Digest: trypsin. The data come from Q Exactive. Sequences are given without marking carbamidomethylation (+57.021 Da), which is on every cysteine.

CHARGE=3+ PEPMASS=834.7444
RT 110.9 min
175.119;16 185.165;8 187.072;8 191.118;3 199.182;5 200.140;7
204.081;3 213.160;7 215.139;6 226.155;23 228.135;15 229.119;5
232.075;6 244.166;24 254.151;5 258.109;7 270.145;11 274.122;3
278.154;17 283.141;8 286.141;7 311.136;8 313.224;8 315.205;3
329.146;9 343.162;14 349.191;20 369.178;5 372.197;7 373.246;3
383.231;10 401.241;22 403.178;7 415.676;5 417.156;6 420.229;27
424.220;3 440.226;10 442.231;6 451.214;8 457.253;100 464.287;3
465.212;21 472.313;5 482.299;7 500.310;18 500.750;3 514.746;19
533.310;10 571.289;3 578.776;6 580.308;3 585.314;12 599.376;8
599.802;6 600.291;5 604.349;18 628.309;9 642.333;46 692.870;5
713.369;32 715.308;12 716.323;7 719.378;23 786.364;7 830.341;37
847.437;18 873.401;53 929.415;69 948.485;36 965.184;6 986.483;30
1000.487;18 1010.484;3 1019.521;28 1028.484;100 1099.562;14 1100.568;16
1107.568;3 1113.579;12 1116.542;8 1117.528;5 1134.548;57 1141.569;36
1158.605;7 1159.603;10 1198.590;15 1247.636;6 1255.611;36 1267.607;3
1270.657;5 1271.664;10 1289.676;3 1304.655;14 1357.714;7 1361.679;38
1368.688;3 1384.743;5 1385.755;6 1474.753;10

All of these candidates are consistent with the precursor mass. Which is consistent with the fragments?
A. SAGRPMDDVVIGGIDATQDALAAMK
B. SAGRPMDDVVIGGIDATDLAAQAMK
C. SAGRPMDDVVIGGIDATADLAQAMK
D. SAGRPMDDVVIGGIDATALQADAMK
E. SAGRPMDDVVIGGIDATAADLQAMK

Answer: A (SAGRPMDDVVIGGIDATQDALAAMK).

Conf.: fairly confident, 90%
Identified fragments:
m/z 185.165: VI-CO internal
m/z 213.160: VI internal
m/z 228.135: IGG internal
m/z 229.119: ID internal
m/z 274.122: AAM internal
m/z 278.154: y2
m/z 286.141: GID internal
m/z 343.162: GGID internal
m/z 349.191: y3
m/z 372.197: b4
m/z 415.676: b8(2+)
m/z 420.229: y4
m/z 424.220: y8(2+)
m/z 465.212: b9(2+)
m/z 514.746: b10(2+)
m/z 533.310: y5
m/z 571.289: b11(2+)
m/z 599.802: b12(2+)
m/z 600.291: b6
m/z 604.349: y6
m/z 628.309: b13(2+)
m/z 719.378: y7
m/z 830.341: b8
m/z 847.437: y8
m/z 929.415: b9
m/z 948.485: y9
m/z 1000.487: a10
m/z 1010.484: b10-H2O
m/z 1019.521: y10
m/z 1028.484: b10
m/z 1113.579: a11
m/z 1116.542: y11-H2O
m/z 1117.528: y11-NH3
m/z 1134.548: y11
m/z 1141.569: b11
m/z 1198.590: b12
m/z 1247.636: y12
m/z 1255.611: b13
m/z 1304.655: y13
m/z 1361.679: y14
m/z 1368.688: b14
m/z 1474.753: y15
Probably mixed in: EGAAIAFAHGLNVHFGLIEPKPGVDVIMMAPK [z=4] - b2 187.072, y2 244.166, b3 258.109, y3 315.205, b4 329.146, b5 442.231